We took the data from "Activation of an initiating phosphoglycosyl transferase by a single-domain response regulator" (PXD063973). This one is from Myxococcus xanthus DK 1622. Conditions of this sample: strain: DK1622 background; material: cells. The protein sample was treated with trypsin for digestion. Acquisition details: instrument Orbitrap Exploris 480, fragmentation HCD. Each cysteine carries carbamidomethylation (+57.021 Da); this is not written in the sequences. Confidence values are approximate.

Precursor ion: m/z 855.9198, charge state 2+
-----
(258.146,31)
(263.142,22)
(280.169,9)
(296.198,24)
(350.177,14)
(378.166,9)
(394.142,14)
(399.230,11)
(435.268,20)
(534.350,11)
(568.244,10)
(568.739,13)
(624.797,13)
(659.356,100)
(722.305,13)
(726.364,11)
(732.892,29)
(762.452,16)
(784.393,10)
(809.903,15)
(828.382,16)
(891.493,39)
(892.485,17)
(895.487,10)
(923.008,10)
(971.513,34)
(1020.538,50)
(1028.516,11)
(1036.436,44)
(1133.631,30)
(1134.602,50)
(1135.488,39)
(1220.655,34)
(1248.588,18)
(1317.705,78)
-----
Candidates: {"MDFPSLEEEVVFLR": "99%"}
PTMs: none | Bond coverage: 8 of 13 | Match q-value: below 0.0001
Fragment assignments:
ion	m/z
y11++	659.356
y11	1317.705
y8	1020.538
y7	891.493
y10	1220.655
y9	1133.631
y12++	732.892
y3	435.268
y6	762.452
b3	394.142